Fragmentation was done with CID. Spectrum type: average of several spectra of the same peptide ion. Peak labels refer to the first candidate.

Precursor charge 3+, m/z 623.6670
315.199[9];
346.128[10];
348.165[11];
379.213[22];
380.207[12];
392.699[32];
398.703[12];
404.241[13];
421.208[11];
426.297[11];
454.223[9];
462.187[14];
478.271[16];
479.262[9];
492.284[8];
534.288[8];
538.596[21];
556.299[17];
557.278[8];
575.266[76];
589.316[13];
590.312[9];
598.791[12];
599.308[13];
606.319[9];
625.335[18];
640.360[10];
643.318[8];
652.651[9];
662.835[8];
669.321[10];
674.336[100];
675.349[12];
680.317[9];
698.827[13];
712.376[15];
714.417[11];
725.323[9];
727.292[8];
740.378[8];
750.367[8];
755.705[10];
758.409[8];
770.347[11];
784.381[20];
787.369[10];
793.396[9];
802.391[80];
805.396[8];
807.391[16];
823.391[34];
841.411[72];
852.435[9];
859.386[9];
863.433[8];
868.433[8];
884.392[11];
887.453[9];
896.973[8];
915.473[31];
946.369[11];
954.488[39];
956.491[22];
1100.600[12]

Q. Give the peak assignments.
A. y7-18(2+) at 392.699; b8(2+) at 421.208; y4 at 462.187; b5 at 478.271; b10(2+) at 534.288; y10-18(2+) at 556.299; y5 at 575.266; b11-18(2+) at 589.316; b6 at 625.335; y6 at 674.336; y6 isotope at 675.349; y7-18 at 784.381; y7 at 802.391; b8-18 at 823.391; b8 at 841.411; y8 at 915.473; b9 at 954.488

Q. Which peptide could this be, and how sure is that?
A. {"AHVAVFN(+0.98)TLLQVLDDGR": "99%"}

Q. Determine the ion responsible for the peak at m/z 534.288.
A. m/z 534.288 = b10(2+); the first 10 residues (AHVAVFNTLL), charge 2+.

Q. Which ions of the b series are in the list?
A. b5, b6, b8, b9 and b10.